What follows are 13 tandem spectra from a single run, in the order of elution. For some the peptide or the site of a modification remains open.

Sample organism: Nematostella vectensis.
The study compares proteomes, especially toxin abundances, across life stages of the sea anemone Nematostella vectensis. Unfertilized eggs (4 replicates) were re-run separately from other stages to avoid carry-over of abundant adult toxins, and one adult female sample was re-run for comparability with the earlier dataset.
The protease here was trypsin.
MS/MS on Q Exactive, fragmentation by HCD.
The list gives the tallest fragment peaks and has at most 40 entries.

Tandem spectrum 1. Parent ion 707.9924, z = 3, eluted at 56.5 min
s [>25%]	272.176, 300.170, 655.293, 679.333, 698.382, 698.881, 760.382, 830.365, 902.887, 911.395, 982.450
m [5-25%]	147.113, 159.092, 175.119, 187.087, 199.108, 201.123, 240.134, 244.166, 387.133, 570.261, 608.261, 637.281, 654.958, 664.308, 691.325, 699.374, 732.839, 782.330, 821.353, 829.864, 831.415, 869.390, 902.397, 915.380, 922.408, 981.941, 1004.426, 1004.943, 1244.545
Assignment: IWYGEDLSNKTEDDNHGK via the M+1 peak 90%
Residues the ladder does not order: G4-L7, S8-K10, T11-D13, D14-G17
Peak labels:
ion	m/z
y1	147.113
y5	570.261
y8	915.380
y11	1244.545
y15^2	829.864
y16^2	911.395
y17^2	1004.426
b2	300.170
y15-NH3^2	821.353
y16-H2O^2	902.397
y16-NH3^2	902.887
a2	272.176
int LS	201.123
W immonium	159.092
y15^2 isotope	830.365

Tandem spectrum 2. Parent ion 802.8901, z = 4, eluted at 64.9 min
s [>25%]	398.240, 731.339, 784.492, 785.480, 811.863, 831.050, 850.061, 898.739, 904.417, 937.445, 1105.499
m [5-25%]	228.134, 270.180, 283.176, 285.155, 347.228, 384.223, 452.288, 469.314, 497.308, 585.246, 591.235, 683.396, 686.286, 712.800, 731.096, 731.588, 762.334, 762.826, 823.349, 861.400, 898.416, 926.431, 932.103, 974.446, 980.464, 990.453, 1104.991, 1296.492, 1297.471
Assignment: LGVQVYGPGKTEQEVVVKDNEDHTYSC[+57.0215]R via the M+1 peak 98%
Residues the ladder does not order: L1-V3, P8-K10, T11-E14, N20-D22, Y25-R28
Peak labels:
ion	m/z
y4	585.246
y5	686.286
y6	823.349
y9^2	591.235
y10	1296.492
y11^2	712.800
y12^2	762.334
y13^2	811.863
y14^2	861.400
y18^2	1104.991
y21^3	831.050
y22^3	850.061
y23^3	904.417
y24^3	937.445
b3	270.180
b4	398.240
b5	497.308
a5	469.314
int VQ	228.134
int PGK	283.176
int GVQ	285.155
int GVQV	384.223
y18^2 isotope	1105.499

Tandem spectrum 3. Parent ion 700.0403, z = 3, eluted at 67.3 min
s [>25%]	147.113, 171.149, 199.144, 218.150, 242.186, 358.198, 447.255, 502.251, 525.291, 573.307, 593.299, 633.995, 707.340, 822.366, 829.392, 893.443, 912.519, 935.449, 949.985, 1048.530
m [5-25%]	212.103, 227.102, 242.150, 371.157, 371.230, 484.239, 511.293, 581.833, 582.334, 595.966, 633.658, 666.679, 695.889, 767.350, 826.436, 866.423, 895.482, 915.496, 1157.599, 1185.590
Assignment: VVLKGENTAHLLDMETQAK via the M+1 peak 99%
Residues the ladder does not order: G5-A9, M14-E15, T16-Q17
Peak labels:
ion	m/z
y1	147.113
y2	218.150
y4	447.255
y6	707.340
y7	822.366
y8	935.449
y9	1048.530
y10	1185.590
y10^2	593.299
y15^2	829.392
y16^2	893.443
y16^3	595.966
y17^2	949.985
y17^3	633.658
y18^3	666.679
b2	199.144
b9	912.519
b10^2	525.291
b11^2	581.833
b13^2	695.889
b9-NH3	895.482
a2	171.149
int LK	242.186
b11^2 isotope	582.334
y17^3 isotope	633.995

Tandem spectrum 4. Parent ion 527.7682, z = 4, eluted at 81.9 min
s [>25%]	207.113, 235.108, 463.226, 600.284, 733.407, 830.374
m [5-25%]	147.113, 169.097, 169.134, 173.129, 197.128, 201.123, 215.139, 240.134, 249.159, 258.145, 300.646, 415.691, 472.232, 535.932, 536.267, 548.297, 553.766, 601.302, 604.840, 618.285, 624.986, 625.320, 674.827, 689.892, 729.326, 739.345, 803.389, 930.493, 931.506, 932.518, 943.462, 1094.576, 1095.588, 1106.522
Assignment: AYAPVKEIEYITEHSSNR via the M+1 peak 99%
Residues the ladder does not order: A1-Y2, P4-V5, S15-R18
Peak labels:
ion	m/z
y4	463.226
y5	600.284
y5^2	300.646
y6	729.326
y7	830.374
y7^2	415.691
y8	943.462
y8^2	472.232
y9	1106.522
y9^2	553.766
y10^2	618.285
y11^2	674.827
y12^2	739.345
y13^2	803.389
y13^3	535.932
y15^3	601.302
y16^3	624.986
b2	235.108
a2	207.113
int AP	169.097
int PV-CO	169.134
int PV	197.128
int IT	215.139
int KE-H2O	240.134
int KE	258.145
y13^3 isotope	536.267
y16^3 isotope	625.320

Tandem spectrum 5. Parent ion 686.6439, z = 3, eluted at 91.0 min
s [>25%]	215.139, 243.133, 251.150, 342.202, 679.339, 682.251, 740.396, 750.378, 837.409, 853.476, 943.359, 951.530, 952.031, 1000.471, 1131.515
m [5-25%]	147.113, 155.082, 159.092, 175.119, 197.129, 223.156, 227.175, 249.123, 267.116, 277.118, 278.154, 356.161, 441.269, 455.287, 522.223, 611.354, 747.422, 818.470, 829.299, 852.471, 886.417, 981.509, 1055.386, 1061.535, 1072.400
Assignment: TGKPNIELMENFC[+57.0215]DEMK via the M+2 peak 99%
Residues the ladder does not order: T1-I6, N11-F12, D14-E15
Peak labels:
ion	m/z
y1	147.113
y2	278.154
y4	522.223
y5	682.251
y7	943.359
y8	1072.400
b6	611.354
b7	740.396
b8	853.476
y8-NH3	1055.386
b12-NH3^2	679.339

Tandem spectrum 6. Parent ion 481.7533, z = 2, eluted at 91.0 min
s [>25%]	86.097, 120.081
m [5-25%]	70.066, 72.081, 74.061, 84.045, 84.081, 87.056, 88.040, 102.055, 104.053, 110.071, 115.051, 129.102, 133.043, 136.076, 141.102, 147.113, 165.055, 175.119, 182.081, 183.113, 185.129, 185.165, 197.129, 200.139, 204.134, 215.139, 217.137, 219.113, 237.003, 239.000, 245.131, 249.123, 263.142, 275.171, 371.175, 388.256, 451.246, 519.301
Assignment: [+43.0058]-ATDIMLAGK 70% / something unlisted 30%
Peak labels:
ion	m/z
y1	147.113
y2	204.134
y3	275.171
y4	388.256
y5	519.301
b1	115.051
y1-H2O	129.102
a1	87.056
T immonium	74.061
K-NH3 immonium	84.081
L/I immonium	86.097
D immonium	88.040
M immonium	104.053

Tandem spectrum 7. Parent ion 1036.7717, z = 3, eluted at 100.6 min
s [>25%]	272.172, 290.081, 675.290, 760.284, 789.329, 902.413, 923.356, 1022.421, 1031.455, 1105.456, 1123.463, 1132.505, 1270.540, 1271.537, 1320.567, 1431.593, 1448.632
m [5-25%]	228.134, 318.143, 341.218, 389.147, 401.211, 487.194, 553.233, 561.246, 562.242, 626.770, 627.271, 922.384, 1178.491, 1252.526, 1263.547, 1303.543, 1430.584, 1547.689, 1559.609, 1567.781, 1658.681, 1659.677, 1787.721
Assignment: HGYETGDYVTFC[+57.0215]EVQGMTELNNC[+57.0215]EPR via the M+2 peak 99%
Residues the ladder does not order: H1-E4, T5-D7, P25-R26
Peak labels:
ion	m/z
y2	272.172
y3	401.211
y4	561.246
y5	675.290
y6	789.329
y7	902.413
y8	1031.455
y9	1132.505
y10	1263.547
y11	1320.567
y12	1448.632
y13	1547.689
b4	487.194
b7	760.284
b8	923.356
b9	1022.421
b10	1123.463
b10^2	562.242
b11	1270.540
b12	1430.584
b13	1559.609
b14	1658.681
b16^2	922.384
y11-NH3	1303.543
y12-NH3	1431.593
b10-H2O	1105.456
b10-H2O^2	553.233
b11-H2O	1252.526
b11-H2O^2	626.770
int VQ	228.134
int C[+57.0215]E	290.081
int C[+57.0215]EV	389.147
b11-H2O^2 isotope	627.271
b11 isotope	1271.537
b14 isotope	1659.677

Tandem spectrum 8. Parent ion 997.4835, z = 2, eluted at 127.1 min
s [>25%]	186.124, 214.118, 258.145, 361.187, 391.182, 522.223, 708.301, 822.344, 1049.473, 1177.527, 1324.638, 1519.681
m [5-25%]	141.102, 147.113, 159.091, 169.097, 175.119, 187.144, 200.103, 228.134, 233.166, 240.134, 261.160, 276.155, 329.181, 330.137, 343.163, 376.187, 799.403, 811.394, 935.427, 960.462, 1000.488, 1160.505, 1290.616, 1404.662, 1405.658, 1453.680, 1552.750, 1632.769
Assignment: NVFIDNLQNLNWMDEK via the M+1 peak 99%
Residues the ladder does not order: N1-V2
Peak labels:
ion	m/z
y1	147.113
y2	276.155
y3	391.182
y4	522.223
y5	708.301
y6	822.344
y7	935.427
y8	1049.473
y9	1177.527
y10	1290.616
y11	1404.662
y12	1519.681
y13	1632.769
b2	214.118
b3	361.187
y2-H2O	258.145
y9-NH3	1160.505
b7-NH3	799.403
a2	186.124
int NL	228.134
int FI-CO	233.166
int FI	261.160
int IDN	343.163
int FID	376.187
W immonium	159.091
y11 isotope	1405.658

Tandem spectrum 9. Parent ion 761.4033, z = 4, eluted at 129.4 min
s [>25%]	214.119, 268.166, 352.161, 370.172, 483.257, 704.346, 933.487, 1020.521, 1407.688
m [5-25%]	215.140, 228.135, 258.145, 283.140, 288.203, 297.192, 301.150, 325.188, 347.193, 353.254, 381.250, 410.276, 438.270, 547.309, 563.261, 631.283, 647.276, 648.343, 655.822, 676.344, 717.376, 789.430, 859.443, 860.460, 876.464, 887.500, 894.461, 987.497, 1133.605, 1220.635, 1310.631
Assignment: MGLVDMLVQPLGPGLLPPSENTHQQLEK via the M+1 peak 60% / something unlisted 40%
Peak labels:
ion	m/z
y11	1310.631
y11^2	655.822
y12	1407.688
y12^2	704.346
y16^2	894.461
b8	859.443
b9	987.497
y2-H2O	258.145
int PLG	268.166
int VQP	325.188
int PGLL	381.250
int LVQP	438.270

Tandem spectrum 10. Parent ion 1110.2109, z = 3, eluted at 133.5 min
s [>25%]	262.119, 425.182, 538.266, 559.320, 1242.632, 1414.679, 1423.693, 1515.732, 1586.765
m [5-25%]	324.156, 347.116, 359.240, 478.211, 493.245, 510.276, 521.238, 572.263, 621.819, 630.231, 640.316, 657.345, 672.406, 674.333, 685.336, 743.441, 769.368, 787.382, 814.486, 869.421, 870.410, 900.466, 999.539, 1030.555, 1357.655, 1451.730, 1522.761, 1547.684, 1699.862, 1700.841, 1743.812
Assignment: TLDETINLVDEDGNVIATGDPDTDAAIAEAIR via the M+1 peak 90%
Residues the ladder does not order: T1-N7, D10-V15, P21-D22, T23-D24, A28-E29, A30-R32
Peak labels:
ion	m/z
y3	359.240
y5	559.320
y6	672.406
y7	743.441
y8	814.486
y10	1030.555
y12	1242.632
y12^2	621.819
y13	1357.655
y14	1414.679
y15	1515.732
y16	1586.765
y17	1699.862
b7	787.382
b8	900.466
b9	999.539
b7-H2O	769.368

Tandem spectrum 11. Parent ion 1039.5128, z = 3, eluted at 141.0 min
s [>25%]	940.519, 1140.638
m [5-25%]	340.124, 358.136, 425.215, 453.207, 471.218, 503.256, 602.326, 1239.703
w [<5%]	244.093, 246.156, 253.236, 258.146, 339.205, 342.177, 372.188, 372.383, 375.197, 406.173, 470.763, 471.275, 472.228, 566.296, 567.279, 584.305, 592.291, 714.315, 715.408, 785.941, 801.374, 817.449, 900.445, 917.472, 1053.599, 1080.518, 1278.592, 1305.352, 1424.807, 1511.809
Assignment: ENNIIYAVYGDMGYSNAVSLPQLVQEAR via the M+2 peak 98%
Residues the ladder does not order: E1-N2, Y6-V8, G10-Y14, S15-A17, P21-Q22, A27-R28
Peak labels:
ion	m/z
y2	246.156
y3	375.197
y4	503.256
y5	602.326
y6	715.408
y8	940.519
y8^2	470.763
y9	1053.599
y10	1140.638
y11	1239.703
y14	1511.809
b2	244.093
b3	358.136
b4	471.218
b5	584.305
b8	917.472
b9	1080.518
b3-H2O	340.124
b4-H2O	453.207
b5-H2O	566.296
b5-NH3	567.279
b7-NH3	801.374
b8-NH3	900.445
int AVS	258.146
int LPQ	339.205
int NNI	342.177
int SNAV	372.188

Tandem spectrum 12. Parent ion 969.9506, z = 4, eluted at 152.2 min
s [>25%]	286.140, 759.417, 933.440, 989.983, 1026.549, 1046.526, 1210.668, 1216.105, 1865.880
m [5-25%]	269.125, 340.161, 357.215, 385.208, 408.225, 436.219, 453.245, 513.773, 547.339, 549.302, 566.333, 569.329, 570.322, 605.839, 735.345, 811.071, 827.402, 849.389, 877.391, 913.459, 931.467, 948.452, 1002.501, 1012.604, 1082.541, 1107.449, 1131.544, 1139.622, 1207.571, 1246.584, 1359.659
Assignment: DIGVTDFESYSC[+57.0215]APGNALLPDFFLDEAGDPDKLMR via the M+1 peak 90%
Residues the ladder does not order: D1-G3, T5-E8, S9-A13, P14-A17, P20-D21, G28-D29, P30-D31, K32-R35
Peak labels:
ion	m/z
y4	547.339
y6	759.417
y8	931.467
y9	1002.501
y10	1131.544
y11	1246.584
y12	1359.659
y14^2	827.402
y16	1865.880
y16^2	933.440
y17^2	989.983
y18^2	1046.526
y22^2	1216.105
y22^3	811.071
b3	286.140
b4	385.208
b8	877.391
y8-H2O	913.459
a4	357.215
int PGN	269.125
int APGN	340.161
int FFL	408.225
int PGNAL	453.245
int PGNALL	566.333

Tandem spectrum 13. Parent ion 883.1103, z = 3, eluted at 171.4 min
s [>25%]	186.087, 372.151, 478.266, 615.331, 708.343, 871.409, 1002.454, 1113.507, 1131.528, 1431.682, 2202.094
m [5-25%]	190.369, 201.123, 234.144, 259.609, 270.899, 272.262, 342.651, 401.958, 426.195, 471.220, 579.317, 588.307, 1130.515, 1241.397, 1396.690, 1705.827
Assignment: NAADVP[+15.9949]FLWAISTLQMYETPFSK via the M+2 peak 95% / NAADVPFLW[+15.9949]AISTLQMYETPFSK via the M+2 peak 5%
Residues the ladder does not order: N1-A2, A3-D4, P6-I11, S12-L14, Y17-E18, P20-F21, S22-K23
Peak labels under the best match:
ion	m/z
y2	234.144
y4	478.266
y5	579.317
y7	871.409
y8	1002.454
y9	1130.515
y12	1431.682
b2	186.087
b4	372.151
b5	471.220
int IS	201.123
y9 isotope	1131.528